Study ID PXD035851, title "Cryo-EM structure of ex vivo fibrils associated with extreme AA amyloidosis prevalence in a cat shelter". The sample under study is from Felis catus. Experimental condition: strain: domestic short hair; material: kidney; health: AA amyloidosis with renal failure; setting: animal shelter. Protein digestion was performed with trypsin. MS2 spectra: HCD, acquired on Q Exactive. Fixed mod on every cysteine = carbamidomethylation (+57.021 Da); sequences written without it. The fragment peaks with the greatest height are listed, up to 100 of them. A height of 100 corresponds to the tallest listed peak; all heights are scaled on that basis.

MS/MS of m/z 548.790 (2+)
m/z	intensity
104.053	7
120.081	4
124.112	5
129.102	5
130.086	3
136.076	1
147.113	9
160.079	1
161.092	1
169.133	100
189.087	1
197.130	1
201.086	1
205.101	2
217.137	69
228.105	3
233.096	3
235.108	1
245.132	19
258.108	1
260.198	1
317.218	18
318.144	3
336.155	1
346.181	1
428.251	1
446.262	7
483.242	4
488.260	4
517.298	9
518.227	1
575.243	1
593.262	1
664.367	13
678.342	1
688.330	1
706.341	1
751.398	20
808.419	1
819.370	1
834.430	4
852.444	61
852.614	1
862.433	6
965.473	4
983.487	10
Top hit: LMTSFAEGLK, very high
Formula: C49H81N11O15S; Matched intensity: 69%; Bond coverage: 9 of 9; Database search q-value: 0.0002; Taxon: Felis catus; Observed mass: 1095.565 Da; Stretches of unproven order: none
Matched peaks: 147.113 = y1; 260.198 = y2; 317.218 = y3; 446.262 = y4; 517.298 = y5; 664.367 = y6; 751.398 = y7; 852.444 = y8; 983.487 = y9; 245.132 = b2; 346.181 = b3; 129.102 = y1-H2O; 130.086 = y1-NH3; 428.251 = y4-H2O; 834.430 = y8-H2O; 965.473 = y9-H2O; 483.242 = y9-H2O++; 819.370 = b8-H2O; 217.137 = a2; 161.092 = internal TS-CO; 189.087 = internal TS; 201.086 = internal AE; 205.101 = internal MT-CO; 233.096 = internal MT; 235.108 = internal SF; 258.108 = internal AEG; 318.144 = internal TSF-H2O; 336.155 = internal TSF; 104.053 = immonium M; 120.081 = immonium F